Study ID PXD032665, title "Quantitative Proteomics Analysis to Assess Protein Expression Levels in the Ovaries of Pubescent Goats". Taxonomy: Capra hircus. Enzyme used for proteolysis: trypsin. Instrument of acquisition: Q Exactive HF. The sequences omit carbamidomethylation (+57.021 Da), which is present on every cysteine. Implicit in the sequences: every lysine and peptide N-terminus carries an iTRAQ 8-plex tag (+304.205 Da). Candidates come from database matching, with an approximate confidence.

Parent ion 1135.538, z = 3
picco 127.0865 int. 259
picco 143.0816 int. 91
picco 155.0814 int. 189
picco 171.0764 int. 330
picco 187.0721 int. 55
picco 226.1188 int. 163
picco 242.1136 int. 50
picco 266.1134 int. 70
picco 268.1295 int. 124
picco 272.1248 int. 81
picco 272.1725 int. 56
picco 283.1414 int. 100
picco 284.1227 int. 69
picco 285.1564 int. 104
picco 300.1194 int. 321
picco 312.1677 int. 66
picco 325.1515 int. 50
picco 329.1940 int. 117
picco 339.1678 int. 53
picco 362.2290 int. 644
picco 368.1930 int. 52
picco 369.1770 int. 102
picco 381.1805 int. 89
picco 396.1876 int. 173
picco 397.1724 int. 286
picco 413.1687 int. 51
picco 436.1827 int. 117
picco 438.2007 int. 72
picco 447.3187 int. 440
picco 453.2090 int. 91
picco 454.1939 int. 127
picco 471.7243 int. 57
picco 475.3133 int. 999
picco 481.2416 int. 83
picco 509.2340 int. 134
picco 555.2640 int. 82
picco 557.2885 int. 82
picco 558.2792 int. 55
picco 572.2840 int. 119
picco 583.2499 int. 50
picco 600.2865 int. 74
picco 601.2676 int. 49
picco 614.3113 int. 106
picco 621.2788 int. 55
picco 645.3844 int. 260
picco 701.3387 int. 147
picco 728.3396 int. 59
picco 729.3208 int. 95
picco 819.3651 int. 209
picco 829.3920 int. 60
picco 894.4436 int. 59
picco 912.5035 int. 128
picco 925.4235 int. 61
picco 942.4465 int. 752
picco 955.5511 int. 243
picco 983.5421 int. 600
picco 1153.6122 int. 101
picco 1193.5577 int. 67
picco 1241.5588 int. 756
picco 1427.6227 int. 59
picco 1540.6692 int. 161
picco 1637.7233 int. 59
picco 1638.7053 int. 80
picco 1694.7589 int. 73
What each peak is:
127.0865 → GP-CO internal
143.0816 → P[+15.9949]G-CO internal
155.0814 → GP internal
171.0764 → P[+15.9949]G internal
187.0721 → GE internal
226.1188 → PQ internal
242.1136 → P[+15.9949]GA internal
268.1295 → P[+15.9949]GP internal
272.1725 → y2
283.1414 → GPQ internal
300.1194 → P[+15.9949]GE internal
312.1677 → y3-NH3
325.1515 → GPP[+15.9949]G internal
329.1940 → y3
339.1678 → PP[+15.9949]GA internal
362.2290 → b1
396.1876 → P[+15.9949]GPQ internal
397.1724 → PP[+15.9949]GE internal
413.1687 → P[+15.9949]GEP[+15.9949] internal
438.2007 → P[+15.9949]GPP[+15.9949]G internal
447.3187 → a2
453.2090 → P[+15.9949]GPQG internal
471.7243 → y10^2
475.3133 → b2
509.2340 → P[+15.9949]GPP[+15.9949]GA internal
557.2885 → y5
614.3113 → y6
621.2788 → y13^2
645.3844 → b4
701.3387 → y7
819.3651 → y17^2
829.3920 → y9
912.5035 → b7
925.4235 → y10-NH3
942.4465 → y10
955.5511 → a8
983.5421 → b8
1153.6122 → b10
1241.5588 → y13
1427.6227 → y15
1540.6692 → y16
1637.7233 → y17
1694.7589 → y18
Hits:
1) GLP[+15.9949]GPP[+15.9949]GAP[+15.9949]GPQGFQGPP[+15.9949]GEP[+15.9949]GEP[+15.9949]GASGPMGPR (0.70)
2) something unlisted (0.30)
Measured neutral mass: 3403.592 Da